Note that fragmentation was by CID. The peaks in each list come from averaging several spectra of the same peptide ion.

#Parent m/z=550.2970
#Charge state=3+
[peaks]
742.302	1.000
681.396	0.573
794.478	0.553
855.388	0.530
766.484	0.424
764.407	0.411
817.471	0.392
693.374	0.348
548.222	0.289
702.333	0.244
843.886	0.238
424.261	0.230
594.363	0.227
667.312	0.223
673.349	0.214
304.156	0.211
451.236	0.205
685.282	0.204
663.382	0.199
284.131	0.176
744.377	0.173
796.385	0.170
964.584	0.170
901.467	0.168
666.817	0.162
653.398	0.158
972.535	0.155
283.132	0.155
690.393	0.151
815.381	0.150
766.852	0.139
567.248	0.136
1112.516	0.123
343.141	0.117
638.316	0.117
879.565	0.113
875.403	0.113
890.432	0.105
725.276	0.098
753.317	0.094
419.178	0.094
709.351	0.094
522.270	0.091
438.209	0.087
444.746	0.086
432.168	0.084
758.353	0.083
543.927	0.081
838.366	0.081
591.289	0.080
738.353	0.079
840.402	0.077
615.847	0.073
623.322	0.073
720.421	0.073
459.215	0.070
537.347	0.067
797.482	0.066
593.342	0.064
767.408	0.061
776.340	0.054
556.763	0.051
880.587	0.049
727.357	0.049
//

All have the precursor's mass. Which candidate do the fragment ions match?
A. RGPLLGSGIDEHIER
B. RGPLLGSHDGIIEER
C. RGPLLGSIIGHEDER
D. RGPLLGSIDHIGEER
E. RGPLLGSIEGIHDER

Answer: C (RGPLLGSIIGHEDER). Tally of matched b and y ions: 8 for A, 8 for B, 17 for C, 10 for D and 12 for E.

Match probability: 99%
Peaks accounted for: y2 304.156, y5++ 343.141, y3 419.178, b4 424.261, b5 537.347, y4 548.222, y10++ 556.763, b6 594.363, b12++ 615.847, a7 653.398, b7-H2O 663.382, b13++ 673.349, b7 681.396, y5 685.282, y13-H2O++ 709.351, y6-NH3 725.276, y14-NH3++ 738.353, y6 742.302, a8 766.484, b8 794.478, y7-NH3 838.366, y7 855.388, b10 964.584, y10 1112.516